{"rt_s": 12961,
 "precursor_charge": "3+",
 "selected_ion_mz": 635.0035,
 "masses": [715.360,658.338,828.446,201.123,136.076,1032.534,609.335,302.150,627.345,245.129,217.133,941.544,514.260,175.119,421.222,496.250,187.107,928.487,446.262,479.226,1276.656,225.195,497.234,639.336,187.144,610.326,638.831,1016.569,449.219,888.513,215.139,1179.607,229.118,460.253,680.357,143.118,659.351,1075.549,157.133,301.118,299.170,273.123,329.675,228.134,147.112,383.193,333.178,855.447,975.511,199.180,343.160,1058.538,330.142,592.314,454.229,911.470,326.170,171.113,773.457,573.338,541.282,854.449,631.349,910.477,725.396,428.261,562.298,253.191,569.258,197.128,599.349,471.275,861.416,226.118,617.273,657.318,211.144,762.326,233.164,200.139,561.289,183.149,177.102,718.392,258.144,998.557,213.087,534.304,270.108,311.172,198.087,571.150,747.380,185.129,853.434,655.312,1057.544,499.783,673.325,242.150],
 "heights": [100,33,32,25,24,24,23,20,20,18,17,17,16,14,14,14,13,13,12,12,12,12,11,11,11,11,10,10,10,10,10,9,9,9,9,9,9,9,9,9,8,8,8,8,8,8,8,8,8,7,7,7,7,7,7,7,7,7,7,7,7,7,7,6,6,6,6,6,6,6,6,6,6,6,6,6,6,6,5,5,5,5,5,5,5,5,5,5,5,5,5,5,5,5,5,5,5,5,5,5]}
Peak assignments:
147.112  y1
333.178  y3
446.262  y4
561.289  y5
658.338  y6
329.675  y6++
715.360  y7
828.446  y8
975.511  y9
1032.534  y10
1179.607  y11
1276.656  y12
638.831  y12++
592.314  y17+++
299.170  b3
514.260  b5
627.345  b6
928.487  b9
1075.549  b10
496.250  b5-H2O
497.234  b5-NH3
609.335  b6-H2O
910.477  b9-H2O
1057.544  b10-H2O
1058.538  b10-NH3
599.349  a6
143.118  internal-GI-CO
157.133  internal-LA-CO
171.113  internal-GI
183.149  internal-IP-CO
185.129  internal-LA
187.144  internal-TI-CO
197.128  internal-TI-H2O
200.139  internal-IN-CO
201.123  internal-DL-CO
211.144  internal-IP
213.087  internal-PD
215.139  internal-TI
217.133  internal-PF-CO
228.134  internal-IN
229.118  internal-DL
245.129  internal-PF
270.108  internal-GPD
302.150  internal-PFG
326.170  internal-PDL
383.193  internal-IGPD
449.219  internal-PFGF
562.298  internal-PFGFI
639.336  y12++ iso1
Candidate: QGINTIPFGFIGPDLADK
Probability: 99%
Other possibilities: none
Modifications: none; Monoisotopic mass: 1901.9887 Da; Precursor mass error: -0.0 ppm; Cleavages seen: 14 of 17; Residues whose order the peaks leave open: G2-I3, N4-T5, A16-D17

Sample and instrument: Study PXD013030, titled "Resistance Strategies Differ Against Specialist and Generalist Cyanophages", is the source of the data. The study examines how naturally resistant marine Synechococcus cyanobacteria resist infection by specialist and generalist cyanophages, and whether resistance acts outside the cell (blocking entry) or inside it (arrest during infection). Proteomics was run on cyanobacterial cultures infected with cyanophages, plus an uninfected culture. Digestion: trypsin. Mass spectrometer Q Exactive, fragmentation HCD.